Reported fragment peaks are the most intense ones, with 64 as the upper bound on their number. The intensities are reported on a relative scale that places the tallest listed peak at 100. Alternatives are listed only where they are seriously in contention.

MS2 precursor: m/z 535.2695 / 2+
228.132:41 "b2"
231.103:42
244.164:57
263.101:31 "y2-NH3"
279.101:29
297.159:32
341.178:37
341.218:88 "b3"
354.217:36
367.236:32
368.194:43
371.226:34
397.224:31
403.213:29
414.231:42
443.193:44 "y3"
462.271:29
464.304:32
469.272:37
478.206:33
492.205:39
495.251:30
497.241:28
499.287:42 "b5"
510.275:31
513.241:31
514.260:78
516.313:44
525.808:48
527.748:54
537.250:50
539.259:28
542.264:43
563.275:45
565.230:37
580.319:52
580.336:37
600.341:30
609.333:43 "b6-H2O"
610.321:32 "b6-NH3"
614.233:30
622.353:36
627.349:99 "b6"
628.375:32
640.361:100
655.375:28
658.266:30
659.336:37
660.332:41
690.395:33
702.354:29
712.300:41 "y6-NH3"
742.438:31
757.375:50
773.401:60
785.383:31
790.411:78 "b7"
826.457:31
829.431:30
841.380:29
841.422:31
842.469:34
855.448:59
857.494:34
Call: INLSAQYNF, 0.98
Mods: none
Formula: C49H72N12O15
Precursor mass error: +0.4 ppm
Matched intensity: 20%
Bond coverage: 5 of 8
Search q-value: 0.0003
Stretches of unproven order: I1-N2, S4-A5, N8-F9

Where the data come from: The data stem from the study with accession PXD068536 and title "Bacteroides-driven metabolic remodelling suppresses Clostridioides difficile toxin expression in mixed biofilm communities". Species of origin: Phocaeicola dorei CL02T00C15. Recorded for this sample: strain: CL02T00C15; medium: SAB+ broth. Proteolytic enzyme: trypsin. Acquisition instrument: timsTOF Pro.